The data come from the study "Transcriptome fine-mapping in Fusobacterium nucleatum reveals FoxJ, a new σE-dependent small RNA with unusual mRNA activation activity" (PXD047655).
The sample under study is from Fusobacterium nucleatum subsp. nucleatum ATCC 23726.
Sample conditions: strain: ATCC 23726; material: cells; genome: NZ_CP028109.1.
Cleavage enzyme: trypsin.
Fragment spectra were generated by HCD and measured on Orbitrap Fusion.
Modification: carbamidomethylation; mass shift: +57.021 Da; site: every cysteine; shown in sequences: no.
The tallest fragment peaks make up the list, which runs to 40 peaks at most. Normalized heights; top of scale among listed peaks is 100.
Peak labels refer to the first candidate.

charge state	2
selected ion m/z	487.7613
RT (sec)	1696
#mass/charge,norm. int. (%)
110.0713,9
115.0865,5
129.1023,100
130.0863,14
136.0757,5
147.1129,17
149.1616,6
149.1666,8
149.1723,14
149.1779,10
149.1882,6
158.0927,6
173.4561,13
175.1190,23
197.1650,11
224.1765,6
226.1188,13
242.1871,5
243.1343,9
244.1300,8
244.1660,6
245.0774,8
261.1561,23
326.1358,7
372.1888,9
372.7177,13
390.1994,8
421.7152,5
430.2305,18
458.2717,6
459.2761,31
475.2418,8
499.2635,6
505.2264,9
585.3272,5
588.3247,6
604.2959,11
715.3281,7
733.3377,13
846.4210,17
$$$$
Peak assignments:
147.11 y1 +K
261.16 y2 +N
390.20 y3 +E
505.23 y4 +D
604.30 y5 +V
733.34 y6 +E
846.42 y7 +L
242.19 b2 +KL
585.33 b5 +EVD
129.10 y1-H2O
130.09 y1-NH3
244.13 y2-NH3
372.19 y3-H2O
715.33 y6-H2O
224.18 b2-H2O
Sequences that fit:
- KLEVDENK | 99%
Elemental formula: C41H71N11O16
Calculated mass: 973.5080 Da
Cleavages seen: 7 of 7
Source protein: UvrABC system protein A (uvrA, D5RCJ7)